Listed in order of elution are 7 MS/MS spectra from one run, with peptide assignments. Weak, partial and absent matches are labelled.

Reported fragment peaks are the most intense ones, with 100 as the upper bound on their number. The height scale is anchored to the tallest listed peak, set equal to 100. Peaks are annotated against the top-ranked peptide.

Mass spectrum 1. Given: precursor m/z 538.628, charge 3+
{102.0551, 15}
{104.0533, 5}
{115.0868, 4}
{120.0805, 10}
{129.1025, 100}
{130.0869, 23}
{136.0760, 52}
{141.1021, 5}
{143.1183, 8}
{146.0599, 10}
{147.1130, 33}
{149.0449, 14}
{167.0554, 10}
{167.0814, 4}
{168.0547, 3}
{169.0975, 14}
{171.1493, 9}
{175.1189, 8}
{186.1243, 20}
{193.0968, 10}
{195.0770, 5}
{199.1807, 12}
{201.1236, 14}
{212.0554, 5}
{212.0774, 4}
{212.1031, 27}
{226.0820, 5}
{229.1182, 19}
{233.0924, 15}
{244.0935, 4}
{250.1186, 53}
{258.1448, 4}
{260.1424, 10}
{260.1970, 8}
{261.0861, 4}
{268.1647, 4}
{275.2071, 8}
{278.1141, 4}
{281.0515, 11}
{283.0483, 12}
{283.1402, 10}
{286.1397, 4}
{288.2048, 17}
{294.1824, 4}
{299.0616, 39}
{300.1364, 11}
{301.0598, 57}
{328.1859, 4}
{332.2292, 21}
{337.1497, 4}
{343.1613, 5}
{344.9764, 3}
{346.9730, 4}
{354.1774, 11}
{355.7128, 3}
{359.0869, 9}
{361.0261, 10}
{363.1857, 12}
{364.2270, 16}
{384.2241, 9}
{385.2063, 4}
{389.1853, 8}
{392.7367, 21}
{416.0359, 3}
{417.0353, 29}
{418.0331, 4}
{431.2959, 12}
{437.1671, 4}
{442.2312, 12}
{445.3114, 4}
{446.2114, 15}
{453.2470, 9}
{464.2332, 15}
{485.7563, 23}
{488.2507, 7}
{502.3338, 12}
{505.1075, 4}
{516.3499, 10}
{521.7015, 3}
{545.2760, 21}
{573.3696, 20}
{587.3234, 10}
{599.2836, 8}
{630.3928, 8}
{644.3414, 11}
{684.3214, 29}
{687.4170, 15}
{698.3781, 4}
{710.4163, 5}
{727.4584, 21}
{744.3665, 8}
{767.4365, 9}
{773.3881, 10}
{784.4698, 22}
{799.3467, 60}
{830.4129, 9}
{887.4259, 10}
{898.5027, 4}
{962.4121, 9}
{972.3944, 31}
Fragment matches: 102.0551 -> immonium E, 104.0533 -> immonium M, 129.1025 -> y1-H2O, 130.0869 -> y1-NH3, 147.1130 -> y1, 260.1424 -> b2, 332.2292 -> y2, 384.2241 -> y7-NH3²⁺, 389.1853 -> b3, 392.7367 -> y7²⁺, 431.2959 -> y3, 464.2332 -> b8²⁺, 488.2507 -> b4, 502.3338 -> y4, 573.3696 -> y5, 587.3234 -> b5, 687.4170 -> y6, 767.4365 -> y7-NH3, 784.4698 -> y7, 830.4129 -> b7, 898.5027 -> y8
Proposed sequence: MKEVVENPNAAVK(+57.02)K
Conf.: 0.70
Could also be: none of these (prob. 0.30)

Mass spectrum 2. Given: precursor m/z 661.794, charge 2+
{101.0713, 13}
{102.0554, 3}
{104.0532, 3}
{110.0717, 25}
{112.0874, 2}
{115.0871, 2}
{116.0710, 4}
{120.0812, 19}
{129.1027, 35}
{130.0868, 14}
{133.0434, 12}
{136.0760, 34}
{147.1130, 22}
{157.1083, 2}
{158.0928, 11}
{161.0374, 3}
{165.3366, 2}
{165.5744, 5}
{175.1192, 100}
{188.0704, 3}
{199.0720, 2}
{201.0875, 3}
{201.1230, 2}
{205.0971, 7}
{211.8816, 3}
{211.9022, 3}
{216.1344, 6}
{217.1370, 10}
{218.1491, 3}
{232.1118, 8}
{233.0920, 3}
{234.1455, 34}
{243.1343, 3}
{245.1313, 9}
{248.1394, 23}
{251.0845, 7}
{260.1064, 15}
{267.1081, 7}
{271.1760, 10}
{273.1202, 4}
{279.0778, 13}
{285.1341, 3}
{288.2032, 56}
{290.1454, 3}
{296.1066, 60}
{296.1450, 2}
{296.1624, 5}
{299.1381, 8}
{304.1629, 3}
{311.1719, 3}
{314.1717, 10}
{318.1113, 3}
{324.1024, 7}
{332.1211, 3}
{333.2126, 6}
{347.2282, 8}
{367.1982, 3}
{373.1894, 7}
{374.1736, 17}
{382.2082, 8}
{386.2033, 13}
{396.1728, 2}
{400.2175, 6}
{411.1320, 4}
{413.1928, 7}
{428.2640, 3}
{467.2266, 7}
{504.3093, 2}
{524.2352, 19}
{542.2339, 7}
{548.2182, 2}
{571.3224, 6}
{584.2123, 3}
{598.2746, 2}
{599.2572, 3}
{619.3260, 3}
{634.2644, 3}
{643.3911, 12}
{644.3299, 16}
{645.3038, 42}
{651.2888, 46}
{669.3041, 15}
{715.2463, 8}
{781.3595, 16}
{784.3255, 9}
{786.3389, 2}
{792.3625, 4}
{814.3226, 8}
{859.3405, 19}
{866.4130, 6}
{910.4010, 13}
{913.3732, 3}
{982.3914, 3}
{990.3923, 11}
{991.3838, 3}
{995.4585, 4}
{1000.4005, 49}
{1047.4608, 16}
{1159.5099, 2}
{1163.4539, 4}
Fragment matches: 101.0713 -> a1, 102.0554 -> immonium E, 104.0532 -> immonium M, 110.0717 -> immonium H, 120.0812 -> immonium F, 129.1027 -> y1-H2O, 130.0868 -> y1-NH3, 147.1130 -> y1, 216.1344 -> y2-H2O, 234.1455 -> y2, 248.1394 -> a2, 318.1113 -> EGM internal, 333.2126 -> y3, 413.1928 -> b3, 524.2352 -> y9²⁺, 542.2339 -> b4, 599.2572 -> b5, 781.3595 -> y7, 859.3405 -> b7, 910.4010 -> y8, 1047.4608 -> y9
Proposed sequence: (+57.02)-AFHEGMEMVSK
Conf.: 0.60
Could also be: none of these (prob. 0.40)

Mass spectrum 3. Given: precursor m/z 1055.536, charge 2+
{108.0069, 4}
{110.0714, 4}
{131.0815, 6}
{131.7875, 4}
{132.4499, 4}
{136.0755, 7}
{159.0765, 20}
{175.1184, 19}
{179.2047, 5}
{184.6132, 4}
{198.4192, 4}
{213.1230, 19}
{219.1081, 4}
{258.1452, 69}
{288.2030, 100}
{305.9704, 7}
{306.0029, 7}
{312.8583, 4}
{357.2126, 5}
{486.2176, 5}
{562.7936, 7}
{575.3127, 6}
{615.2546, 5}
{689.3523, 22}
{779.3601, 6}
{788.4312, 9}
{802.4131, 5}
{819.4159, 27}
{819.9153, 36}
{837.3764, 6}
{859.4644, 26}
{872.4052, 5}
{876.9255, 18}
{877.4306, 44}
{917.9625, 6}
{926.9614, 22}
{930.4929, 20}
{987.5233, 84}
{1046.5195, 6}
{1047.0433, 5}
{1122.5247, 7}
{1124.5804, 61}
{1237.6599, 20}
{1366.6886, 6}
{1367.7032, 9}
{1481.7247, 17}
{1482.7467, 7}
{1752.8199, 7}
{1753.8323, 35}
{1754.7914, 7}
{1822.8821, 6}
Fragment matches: 110.0714 -> immonium H, 131.0815 -> a2, 159.0765 -> b2, 175.1184 -> y1, 258.1452 -> b3, 288.2030 -> y2, 357.2126 -> b4, 562.7936 -> y11²⁺, 575.3127 -> y5, 689.3523 -> y6, 788.4312 -> y7, 819.4159 -> y16²⁺, 819.9153 -> y16²⁺ isotope, 859.4644 -> y8, 872.4052 -> b9, 876.9255 -> y17²⁺, 877.4306 -> y17²⁺ isotope, 917.9625 -> y18-NH3²⁺, 930.4929 -> y9, 987.5233 -> y10, 1046.5195 -> prec-NH3²⁺, 1122.5247 -> b11, 1124.5804 -> y11, 1237.6599 -> y12, 1366.6886 -> y13, 1367.7032 -> y13 isotope, 1481.7247 -> y14, 1752.8199 -> y17, 1753.8323 -> y17 isotope
Proposed sequence: SAVVN(+0.98)GVDELHGAAVNATDLR as its M+1 isotope
Conf.: 0.90
Could also be: n/a

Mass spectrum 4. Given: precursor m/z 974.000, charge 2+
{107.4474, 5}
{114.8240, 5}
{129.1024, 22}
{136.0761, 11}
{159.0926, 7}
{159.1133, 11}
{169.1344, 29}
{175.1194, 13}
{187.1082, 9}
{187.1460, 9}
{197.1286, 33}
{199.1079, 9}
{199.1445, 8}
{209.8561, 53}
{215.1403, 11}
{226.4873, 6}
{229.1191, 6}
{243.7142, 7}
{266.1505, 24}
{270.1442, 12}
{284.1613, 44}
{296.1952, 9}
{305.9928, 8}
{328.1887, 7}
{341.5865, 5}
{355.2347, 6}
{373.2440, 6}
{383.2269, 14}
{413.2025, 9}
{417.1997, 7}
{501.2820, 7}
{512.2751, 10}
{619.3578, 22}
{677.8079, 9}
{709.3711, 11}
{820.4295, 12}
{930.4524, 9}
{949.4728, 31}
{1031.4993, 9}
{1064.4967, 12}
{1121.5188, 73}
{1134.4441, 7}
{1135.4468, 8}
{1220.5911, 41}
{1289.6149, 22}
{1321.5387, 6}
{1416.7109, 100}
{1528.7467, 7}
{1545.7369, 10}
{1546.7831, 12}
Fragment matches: 136.0761 -> immonium Y, 159.1133 -> SV-CO internal, 175.1194 -> y1, 187.1082 -> SV internal, 187.1460 -> a2, 197.1286 -> b2-H2O, 199.1445 -> VV internal, 215.1403 -> b2, 229.1191 -> VE internal, 284.1613 -> b3-H2O, 296.1952 -> PVV internal, 383.2269 -> b4-H2O, 413.2025 -> SVEP internal, 417.1997 -> TSVE internal, 512.2751 -> b5-H2O, 619.3578 -> y5, 820.4295 -> y7, 949.4728 -> y8, 1064.4967 -> y9, 1121.5188 -> y10, 1220.5911 -> y11, 1416.7109 -> y13, 1528.7467 -> y14-NH3, 1545.7369 -> y14
Proposed sequence: LTSVEPVVGDESNPYALR as its M+1 isotope
Conf.: 0.99
Could also be: n/a

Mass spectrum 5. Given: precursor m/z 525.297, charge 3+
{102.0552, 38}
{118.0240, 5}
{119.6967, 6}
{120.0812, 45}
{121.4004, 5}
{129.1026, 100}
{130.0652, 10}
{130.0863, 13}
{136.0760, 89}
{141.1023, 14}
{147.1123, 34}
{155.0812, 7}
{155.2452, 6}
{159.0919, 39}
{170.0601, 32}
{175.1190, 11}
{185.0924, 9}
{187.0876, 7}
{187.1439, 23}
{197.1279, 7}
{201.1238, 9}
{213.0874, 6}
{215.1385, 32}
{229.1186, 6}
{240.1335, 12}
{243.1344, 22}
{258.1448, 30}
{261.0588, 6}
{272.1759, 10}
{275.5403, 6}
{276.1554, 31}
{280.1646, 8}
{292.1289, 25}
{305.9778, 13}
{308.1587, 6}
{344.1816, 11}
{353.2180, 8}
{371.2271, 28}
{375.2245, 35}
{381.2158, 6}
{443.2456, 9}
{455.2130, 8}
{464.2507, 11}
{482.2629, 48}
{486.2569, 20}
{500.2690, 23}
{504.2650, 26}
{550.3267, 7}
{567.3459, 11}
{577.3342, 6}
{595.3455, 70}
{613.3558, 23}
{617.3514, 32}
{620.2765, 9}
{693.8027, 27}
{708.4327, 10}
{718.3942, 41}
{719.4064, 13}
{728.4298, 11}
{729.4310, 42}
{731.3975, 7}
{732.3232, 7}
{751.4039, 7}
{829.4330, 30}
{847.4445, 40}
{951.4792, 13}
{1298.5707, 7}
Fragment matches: 102.0552 -> a1, 129.1026 -> y1-H2O, 130.0863 -> y1-NH3, 147.1123 -> y1, 201.1238 -> EV-CO internal, 215.1385 -> a2, 229.1186 -> EV internal, 243.1344 -> b2, 258.1448 -> y2-H2O, 276.1554 -> y2, 344.1816 -> IET internal, 353.2180 -> b3-H2O, 371.2271 -> b3, 375.2245 -> y3, 482.2629 -> b4-H2O, 486.2569 -> y4-H2O, 500.2690 -> b4, 504.2650 -> y4, 595.3455 -> b5-H2O, 613.3558 -> b5, 617.3514 -> y5, 708.4327 -> b6-H2O, 718.3942 -> y6, 829.4330 -> y7-H2O, 847.4445 -> y7
Proposed sequence: EIKEIIETLEVEK as its M+1 isotope
Conf.: 0.99
Could also be: n/a

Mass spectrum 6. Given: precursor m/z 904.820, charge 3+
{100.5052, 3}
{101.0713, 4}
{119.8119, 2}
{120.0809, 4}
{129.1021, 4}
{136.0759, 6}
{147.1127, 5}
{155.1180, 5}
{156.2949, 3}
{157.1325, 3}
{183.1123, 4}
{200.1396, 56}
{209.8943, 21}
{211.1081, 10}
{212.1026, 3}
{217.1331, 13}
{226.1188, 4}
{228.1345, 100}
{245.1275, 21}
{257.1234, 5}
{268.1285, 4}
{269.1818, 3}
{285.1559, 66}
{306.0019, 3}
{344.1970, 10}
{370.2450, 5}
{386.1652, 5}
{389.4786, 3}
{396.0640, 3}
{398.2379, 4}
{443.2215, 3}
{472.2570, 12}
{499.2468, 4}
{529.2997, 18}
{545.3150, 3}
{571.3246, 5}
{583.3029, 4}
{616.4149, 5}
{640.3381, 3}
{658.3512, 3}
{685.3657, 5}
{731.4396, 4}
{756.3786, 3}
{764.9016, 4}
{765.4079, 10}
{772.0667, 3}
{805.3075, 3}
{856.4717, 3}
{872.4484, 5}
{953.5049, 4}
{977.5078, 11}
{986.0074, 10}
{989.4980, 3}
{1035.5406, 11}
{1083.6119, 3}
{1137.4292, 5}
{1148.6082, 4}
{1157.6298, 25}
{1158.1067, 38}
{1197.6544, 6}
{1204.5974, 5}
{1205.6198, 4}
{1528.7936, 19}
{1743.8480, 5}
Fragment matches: 101.0713 -> immonium Q, 120.0809 -> immonium F, 129.1021 -> y1-H2O, 147.1127 -> y1, 200.1396 -> a2, 211.1081 -> b2-NH3, 212.1026 -> PN internal, 217.1331 -> PF-CO internal, 228.1345 -> b2, 245.1275 -> PF internal, 268.1285 -> b3-NH3, 285.1559 -> b3, 344.1970 -> PFV internal, 370.2450 -> a4, 398.2379 -> b4, 443.2215 -> QVNT internal, 472.2570 -> PFVQ internal, 571.3246 -> PFVQV internal, 616.4149 -> y5, 685.3657 -> PFVQVN internal, 731.4396 -> y6, 756.3786 -> y13-NH3²⁺, 764.9016 -> y13²⁺, 765.4079 -> y13²⁺ isotope, 872.4484 -> y15²⁺, 977.5078 -> y17-NH3²⁺, 986.0074 -> y17²⁺, 1035.5406 -> y18²⁺, 1148.6082 -> y20-H2O²⁺, 1205.6198 -> y21-NH3²⁺, 1528.7936 -> y13
Proposed sequence: NIGLPFVQVNTPNINTEEDKNKVK as its M+1 isotope
Conf.: 0.90
Could also be: n/a

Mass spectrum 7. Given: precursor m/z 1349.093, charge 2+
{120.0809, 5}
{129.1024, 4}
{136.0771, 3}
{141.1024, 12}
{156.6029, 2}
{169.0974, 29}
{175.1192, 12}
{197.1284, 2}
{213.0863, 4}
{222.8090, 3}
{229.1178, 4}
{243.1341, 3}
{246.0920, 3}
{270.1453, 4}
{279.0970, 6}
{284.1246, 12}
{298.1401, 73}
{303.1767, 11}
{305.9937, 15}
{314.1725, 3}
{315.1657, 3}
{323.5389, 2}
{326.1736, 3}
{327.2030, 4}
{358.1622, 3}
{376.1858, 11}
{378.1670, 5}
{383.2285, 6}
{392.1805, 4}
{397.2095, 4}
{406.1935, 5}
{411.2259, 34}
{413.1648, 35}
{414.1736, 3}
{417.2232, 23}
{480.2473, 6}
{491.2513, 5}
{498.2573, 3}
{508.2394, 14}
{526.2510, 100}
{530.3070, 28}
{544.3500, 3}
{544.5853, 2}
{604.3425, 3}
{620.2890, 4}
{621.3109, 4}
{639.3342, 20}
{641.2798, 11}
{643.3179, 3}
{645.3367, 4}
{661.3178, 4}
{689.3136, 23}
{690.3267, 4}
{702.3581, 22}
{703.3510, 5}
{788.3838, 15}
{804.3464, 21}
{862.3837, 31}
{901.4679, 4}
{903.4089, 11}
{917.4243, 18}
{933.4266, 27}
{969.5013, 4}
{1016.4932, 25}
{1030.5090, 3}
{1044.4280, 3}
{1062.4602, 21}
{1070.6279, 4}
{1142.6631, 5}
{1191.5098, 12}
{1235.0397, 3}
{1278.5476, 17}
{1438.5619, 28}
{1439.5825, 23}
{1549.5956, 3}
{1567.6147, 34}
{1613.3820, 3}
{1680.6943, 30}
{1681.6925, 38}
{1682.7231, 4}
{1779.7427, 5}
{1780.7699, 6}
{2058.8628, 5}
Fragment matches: 136.0771 -> immonium Y, 141.1024 -> PA-CO internal, 169.0974 -> PA internal, 175.1192 -> y1, 213.0863 -> DP internal, 229.1178 -> b2, 243.1341 -> EI internal, 279.0970 -> DY internal, 284.1246 -> DPA internal, 298.1401 -> PAE internal, 303.1767 -> y2, 314.1725 -> AEI internal, 326.1736 -> b3, 358.1622 -> EID internal, 378.1670 -> DYV internal, 392.1805 -> IDY internal, 397.2095 -> b4, 411.2259 -> PAEI internal, 413.1648 -> DPAE internal, 417.2232 -> y3, 491.2513 -> IDYV internal, 498.2573 -> a5, 508.2394 -> b5-H2O, 526.2510 -> b5, 530.3070 -> y4, 639.3342 -> b6, 645.3367 -> y5, 689.3136 -> PAEIDY internal, 702.3581 -> y6, 862.3837 -> y7, 917.4243 -> b8, 933.4266 -> y8, 1016.4932 -> b9, 1062.4602 -> y9, 1191.5098 -> y10, 1278.5476 -> y11, 1438.5619 -> y12, 1549.5956 -> y13-H2O, 1567.6147 -> y13, 1680.6943 -> y14, 1681.6925 -> y14 isotope, 1779.7427 -> y15
Proposed sequence: IDPAEIDYVIEC(+57.02)SEEAC(+57.02)GDINQR as its M+1 isotope
Conf.: 0.99
Could also be: n/a

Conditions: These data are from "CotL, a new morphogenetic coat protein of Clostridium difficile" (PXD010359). The sample is from Clostridioides difficile 630. Sample details: strain: 630; material: spores; extract: total spore proteins, urea 8 M. Protein cleavage by trypsin. Spectra were recorded on Q Exactive HF using HCD fragmentation.